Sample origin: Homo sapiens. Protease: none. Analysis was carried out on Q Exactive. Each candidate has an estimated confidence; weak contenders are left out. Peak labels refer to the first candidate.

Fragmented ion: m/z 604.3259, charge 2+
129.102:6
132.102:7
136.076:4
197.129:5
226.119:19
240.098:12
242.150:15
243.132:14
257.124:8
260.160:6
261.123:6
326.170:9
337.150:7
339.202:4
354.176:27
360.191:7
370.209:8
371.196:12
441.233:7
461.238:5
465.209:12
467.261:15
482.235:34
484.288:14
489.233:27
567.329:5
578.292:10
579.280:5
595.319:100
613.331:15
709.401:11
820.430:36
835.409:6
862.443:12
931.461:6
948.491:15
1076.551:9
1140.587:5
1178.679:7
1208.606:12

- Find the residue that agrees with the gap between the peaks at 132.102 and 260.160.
  Difference 128.058, in line with glutamine (Q) (residue mass 128.059).

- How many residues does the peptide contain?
  The peptide is 10 residues long.

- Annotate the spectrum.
  132.102 is y1 | 226.119 is internal PQ | 242.150 is y2-H2O | 243.132 is y2-NH3 | 257.124 is internal QQ | 260.160 is y2 | 339.202 is b3 | 354.176 is internal PQQ | 370.209 is y3-H2O | 371.196 is y3-NH3 | 467.261 is b4 | 482.235 is internal PQQQ | 578.292 is b5-NH3 | 595.319 is b5 | 613.331 is y5 | 820.430 is b7 | 931.461 is b8-NH3 | 948.491 is b8 | 1076.551 is b9

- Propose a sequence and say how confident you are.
  LPQQQPQQQL
Posterior probability: 0.99
Alternative assignments: none found

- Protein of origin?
  Histone acetyltransferase p300 (EP300, Q09472), residues 2145 to 2154.

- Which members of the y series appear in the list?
  y1, y2 and y5.

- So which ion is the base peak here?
  At m/z 595.319: b5, corresponding to the first 5 residues (LPQQQ), charge 1+.